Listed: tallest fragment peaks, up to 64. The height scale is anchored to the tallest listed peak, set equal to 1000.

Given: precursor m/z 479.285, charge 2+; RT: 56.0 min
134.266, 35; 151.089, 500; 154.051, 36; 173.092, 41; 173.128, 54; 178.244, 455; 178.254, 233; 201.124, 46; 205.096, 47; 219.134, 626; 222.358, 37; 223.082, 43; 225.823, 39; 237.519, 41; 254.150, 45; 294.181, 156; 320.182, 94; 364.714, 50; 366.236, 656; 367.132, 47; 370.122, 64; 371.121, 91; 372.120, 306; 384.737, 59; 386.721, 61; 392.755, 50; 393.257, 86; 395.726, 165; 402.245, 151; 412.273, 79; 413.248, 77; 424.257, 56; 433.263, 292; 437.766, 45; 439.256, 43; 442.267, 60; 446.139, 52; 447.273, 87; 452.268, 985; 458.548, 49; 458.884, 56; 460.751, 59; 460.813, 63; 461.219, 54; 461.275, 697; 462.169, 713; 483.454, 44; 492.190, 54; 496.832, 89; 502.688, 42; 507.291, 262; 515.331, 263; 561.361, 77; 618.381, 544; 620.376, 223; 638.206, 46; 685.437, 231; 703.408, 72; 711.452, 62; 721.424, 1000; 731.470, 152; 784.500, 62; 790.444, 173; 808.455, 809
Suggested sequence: EPLGKLTSL - 0.99
Modifications: none
Molecular formula: C43H76N10O14
Calculated mass: 956.5542 Da
Bond coverage: 6 of 8
Precursor neutral mass: 956.555 Da
Order not shown by the fragments: E1-P2, S8-L9
Interpreted peaks: y2-H2O = 201.124, y2 = 219.134, b5-H2O^2+ = 254.150, y3 = 320.182, y7^2+ = 366.236, y4 = 433.263, b5-H2O = 507.291, y5 = 561.361, y6 = 618.381, b6-H2O = 620.376, b7-H2O = 721.424, y7 = 731.470, b8-H2O = 808.455

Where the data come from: Taxonomy: Homo sapiens. Sample details: material: CD34-enriched hematopoietic progenitor cells from mobilized blood; clinical group: benign (no hematological malignancy); extract: HLA class I peptides (W6/32 immunoaffinity); method: nano-LC-MS/MS, Orbitrap Fusion Lumos, CID, positive. Enzyme: none (no digestion step). Precursor fragmentation: CID.